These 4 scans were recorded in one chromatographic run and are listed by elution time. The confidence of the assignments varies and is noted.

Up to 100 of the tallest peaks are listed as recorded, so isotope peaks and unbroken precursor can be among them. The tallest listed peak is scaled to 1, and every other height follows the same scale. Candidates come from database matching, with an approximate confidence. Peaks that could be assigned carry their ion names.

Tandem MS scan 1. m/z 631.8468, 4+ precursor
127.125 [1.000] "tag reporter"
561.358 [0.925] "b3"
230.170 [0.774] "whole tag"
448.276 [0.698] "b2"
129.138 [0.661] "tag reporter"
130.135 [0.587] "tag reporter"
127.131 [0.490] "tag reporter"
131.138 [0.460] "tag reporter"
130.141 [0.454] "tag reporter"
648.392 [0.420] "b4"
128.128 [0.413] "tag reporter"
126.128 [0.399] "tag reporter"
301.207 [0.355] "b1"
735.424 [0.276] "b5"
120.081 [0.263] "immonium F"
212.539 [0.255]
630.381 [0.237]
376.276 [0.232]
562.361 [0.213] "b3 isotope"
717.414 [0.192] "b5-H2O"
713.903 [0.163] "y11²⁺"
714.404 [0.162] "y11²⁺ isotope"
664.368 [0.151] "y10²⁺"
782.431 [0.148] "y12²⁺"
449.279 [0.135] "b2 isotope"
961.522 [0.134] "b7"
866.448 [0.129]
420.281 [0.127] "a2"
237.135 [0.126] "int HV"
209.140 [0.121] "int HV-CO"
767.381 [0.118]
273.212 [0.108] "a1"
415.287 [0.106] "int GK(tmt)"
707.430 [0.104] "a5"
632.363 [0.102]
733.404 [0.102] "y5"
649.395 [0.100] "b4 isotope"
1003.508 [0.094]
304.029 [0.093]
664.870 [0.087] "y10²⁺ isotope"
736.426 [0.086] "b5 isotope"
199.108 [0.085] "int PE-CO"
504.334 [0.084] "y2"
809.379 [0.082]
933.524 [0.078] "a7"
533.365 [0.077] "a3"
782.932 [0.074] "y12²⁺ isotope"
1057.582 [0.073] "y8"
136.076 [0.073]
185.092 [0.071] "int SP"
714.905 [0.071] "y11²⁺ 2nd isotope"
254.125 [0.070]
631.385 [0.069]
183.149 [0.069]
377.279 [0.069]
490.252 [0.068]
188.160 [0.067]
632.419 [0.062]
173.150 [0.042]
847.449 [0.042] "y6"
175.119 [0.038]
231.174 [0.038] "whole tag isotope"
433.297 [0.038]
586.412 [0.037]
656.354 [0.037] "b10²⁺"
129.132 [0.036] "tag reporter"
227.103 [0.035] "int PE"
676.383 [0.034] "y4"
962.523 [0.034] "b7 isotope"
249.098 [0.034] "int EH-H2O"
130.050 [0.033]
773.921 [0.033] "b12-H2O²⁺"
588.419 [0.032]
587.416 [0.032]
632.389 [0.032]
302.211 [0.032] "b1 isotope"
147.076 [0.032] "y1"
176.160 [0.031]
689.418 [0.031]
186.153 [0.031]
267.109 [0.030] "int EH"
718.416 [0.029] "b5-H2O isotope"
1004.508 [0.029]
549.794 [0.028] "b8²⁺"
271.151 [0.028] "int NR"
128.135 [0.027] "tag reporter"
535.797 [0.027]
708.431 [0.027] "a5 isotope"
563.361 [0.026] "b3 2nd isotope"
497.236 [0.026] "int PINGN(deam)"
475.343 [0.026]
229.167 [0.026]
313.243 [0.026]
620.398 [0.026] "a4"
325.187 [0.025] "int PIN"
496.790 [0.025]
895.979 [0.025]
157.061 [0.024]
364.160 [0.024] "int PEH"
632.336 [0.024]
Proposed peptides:
1) (tmt)-AFLSSPEHVNRPINGN(deam)GK(tmt)Q: 0.90
PTMs: a TMT 6/10/11-plex tag on the N-terminus, deamidation on N16 and a TMT 6/10/11-plex tag on K18
Chemical formula: C105[13C]8H180N30[15N]2O33
Calculated mass: 2523.3600 Da
Intensity explained: 83%
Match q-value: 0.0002
Residues the ladder does not order: P6-E7, P12-I13, N16-G17

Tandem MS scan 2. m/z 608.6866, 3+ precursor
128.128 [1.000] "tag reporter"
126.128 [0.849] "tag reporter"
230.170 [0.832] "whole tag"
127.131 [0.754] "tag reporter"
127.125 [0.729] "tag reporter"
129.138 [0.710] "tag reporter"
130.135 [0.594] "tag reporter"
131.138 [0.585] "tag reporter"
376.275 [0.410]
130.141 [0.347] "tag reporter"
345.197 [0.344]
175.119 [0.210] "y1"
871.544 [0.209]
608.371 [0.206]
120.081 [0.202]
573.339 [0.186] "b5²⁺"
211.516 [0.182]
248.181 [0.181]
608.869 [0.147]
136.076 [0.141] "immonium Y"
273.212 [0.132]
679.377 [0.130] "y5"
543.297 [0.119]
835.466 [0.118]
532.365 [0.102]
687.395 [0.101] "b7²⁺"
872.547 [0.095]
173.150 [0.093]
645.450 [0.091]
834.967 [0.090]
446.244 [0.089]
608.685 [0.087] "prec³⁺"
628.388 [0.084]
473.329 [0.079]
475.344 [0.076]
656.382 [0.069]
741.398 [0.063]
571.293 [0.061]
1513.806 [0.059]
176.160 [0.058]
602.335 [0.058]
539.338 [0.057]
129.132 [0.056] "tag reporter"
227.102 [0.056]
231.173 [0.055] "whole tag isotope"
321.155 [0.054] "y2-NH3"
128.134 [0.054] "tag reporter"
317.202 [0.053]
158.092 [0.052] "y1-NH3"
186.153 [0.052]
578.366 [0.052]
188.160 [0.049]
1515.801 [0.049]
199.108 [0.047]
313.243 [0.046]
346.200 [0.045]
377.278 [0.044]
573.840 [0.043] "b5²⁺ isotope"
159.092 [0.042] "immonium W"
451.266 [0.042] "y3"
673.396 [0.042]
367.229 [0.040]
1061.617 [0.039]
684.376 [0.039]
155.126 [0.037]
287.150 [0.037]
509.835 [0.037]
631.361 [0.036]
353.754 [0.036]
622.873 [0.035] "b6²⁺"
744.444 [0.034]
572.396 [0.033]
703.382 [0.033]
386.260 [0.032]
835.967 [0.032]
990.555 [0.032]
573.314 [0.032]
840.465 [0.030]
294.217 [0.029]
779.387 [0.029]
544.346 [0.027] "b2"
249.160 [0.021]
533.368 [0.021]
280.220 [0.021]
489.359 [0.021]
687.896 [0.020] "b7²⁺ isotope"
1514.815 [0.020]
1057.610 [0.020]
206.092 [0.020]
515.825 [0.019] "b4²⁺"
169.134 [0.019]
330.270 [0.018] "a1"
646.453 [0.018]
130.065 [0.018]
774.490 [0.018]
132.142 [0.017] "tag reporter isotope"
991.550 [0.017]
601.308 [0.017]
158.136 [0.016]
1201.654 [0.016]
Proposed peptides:
1) K(tmt)WK(tmt)EDVELYR: 0.45
2) (tmt)-KWK(tmt)EDVELYR: 0.30
Too few site-determining ions to place the modification firmly.

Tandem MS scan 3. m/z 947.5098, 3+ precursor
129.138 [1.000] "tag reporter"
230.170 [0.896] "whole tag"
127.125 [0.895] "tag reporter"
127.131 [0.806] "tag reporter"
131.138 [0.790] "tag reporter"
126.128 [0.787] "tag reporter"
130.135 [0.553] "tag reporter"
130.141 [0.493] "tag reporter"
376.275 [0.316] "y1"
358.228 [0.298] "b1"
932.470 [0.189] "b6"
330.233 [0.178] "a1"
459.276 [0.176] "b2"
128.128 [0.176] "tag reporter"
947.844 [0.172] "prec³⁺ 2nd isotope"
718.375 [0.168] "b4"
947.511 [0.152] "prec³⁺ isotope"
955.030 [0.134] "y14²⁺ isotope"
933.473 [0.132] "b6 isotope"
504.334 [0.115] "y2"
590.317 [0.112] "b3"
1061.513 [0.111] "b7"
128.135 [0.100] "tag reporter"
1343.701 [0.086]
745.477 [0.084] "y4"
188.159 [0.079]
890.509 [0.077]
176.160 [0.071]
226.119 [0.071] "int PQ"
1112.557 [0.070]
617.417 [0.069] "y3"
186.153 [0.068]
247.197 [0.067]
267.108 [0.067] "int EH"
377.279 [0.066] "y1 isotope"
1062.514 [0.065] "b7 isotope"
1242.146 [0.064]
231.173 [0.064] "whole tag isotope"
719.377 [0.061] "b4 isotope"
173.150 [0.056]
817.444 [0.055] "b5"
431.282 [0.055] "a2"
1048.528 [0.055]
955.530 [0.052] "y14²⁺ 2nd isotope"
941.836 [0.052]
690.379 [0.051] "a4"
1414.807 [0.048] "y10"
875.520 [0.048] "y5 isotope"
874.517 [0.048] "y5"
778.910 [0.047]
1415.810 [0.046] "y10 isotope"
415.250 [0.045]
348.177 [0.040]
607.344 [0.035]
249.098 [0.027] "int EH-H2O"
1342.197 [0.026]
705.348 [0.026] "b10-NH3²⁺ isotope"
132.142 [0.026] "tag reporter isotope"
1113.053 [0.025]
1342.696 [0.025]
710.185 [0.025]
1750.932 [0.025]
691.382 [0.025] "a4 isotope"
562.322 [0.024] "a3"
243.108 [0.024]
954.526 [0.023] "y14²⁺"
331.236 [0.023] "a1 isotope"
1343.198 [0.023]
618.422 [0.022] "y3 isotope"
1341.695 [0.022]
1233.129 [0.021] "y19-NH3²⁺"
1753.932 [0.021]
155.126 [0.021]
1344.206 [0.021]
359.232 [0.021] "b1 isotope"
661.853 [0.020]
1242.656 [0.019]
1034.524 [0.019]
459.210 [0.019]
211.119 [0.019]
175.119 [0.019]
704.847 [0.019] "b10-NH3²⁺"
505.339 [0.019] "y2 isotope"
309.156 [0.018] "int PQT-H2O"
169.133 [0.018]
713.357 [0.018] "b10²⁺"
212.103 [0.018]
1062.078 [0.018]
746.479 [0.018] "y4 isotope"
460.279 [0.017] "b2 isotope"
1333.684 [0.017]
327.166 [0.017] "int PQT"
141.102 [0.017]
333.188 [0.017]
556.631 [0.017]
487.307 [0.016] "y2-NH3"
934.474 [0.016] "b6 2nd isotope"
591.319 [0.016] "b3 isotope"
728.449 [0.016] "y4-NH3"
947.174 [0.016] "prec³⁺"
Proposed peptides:
1) (tmt)-QTMQVDEHARPQTTLEQLQK(tmt) at M+1: 0.85
PTMs: a TMT 6/10/11-plex tag on the N-terminus and a TMT 6/10/11-plex tag on K20
Chemical formula: C115[13C]8H205N33[15N]2O39S
Calculated mass: 2838.5064 Da
Intensity explained: 88%
Protein's organism: Mus musculus
Residues the ladder does not order: H8-R10, P11-L15

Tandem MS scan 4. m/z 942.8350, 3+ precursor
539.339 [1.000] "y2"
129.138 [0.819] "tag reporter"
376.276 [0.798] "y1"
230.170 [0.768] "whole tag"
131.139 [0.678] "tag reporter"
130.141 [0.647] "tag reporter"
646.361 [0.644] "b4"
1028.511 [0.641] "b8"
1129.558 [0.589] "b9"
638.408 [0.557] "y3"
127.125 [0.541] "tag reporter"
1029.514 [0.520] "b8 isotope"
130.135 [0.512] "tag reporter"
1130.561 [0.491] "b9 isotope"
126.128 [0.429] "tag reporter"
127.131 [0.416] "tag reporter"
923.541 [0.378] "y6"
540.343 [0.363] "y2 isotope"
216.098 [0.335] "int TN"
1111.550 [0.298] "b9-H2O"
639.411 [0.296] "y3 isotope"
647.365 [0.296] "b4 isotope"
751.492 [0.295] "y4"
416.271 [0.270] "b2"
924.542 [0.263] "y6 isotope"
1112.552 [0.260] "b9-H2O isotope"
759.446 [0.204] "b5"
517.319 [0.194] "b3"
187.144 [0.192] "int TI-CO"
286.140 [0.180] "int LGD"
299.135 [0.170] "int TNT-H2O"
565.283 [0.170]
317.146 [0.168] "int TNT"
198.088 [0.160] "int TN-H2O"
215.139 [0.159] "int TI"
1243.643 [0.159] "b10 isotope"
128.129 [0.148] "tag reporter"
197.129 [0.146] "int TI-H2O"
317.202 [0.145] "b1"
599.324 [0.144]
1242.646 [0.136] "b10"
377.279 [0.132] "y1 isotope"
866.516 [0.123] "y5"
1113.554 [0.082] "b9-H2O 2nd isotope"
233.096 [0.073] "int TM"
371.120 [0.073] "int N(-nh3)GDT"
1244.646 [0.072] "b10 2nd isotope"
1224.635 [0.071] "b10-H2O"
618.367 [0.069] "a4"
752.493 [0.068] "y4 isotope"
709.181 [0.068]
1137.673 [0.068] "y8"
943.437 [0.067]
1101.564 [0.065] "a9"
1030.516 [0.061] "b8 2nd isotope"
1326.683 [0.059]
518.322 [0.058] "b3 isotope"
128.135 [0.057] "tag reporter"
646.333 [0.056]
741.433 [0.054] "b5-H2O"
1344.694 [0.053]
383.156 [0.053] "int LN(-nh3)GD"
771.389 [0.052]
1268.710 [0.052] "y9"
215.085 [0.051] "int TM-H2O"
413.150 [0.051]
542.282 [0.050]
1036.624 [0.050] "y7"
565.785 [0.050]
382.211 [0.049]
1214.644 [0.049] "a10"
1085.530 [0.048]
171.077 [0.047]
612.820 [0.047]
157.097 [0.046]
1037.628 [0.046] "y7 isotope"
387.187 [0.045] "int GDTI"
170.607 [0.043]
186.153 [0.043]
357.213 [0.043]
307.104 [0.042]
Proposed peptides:
1) (tmt)-SVTELN(-nh3)GDTITNTMTLGDIVYK(tmt): 0.70

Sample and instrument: Sampled organism(s): Mus musculus. The sample: material: liver. Protein digestion was performed with trypsin. The measurements were made on Q Exactive HF.